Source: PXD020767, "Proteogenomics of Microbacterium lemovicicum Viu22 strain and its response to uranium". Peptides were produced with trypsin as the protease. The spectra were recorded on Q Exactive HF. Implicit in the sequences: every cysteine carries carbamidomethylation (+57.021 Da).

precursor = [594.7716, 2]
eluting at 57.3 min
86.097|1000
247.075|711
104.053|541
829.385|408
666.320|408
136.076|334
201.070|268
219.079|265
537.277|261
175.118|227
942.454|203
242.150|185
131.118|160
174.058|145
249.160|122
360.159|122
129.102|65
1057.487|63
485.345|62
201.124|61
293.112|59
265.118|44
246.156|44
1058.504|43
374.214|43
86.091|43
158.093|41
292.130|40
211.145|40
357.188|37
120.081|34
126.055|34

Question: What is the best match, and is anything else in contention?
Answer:
1) MDLYEYQAR (0.99)

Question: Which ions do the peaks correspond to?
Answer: {"86.10": "L/I immonium", "247.08": "b2", "104.05": "M immonium", "829.39": "y6", "666.32": "y5", "136.08": "Y immonium", "219.08": "a2", "537.28": "y4", "175.12": "y1", "360.16": "b3", "1057.49": "y8", "293.11": "int YE", "265.12": "int YE-CO", "246.16": "y2", "374.21": "y3", "158.09": "y1-NH3", "292.13": "int YQ", "357.19": "y3-NH3"}

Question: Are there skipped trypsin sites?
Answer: Missed sites: 0.

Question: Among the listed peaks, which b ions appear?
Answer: b2 and b3.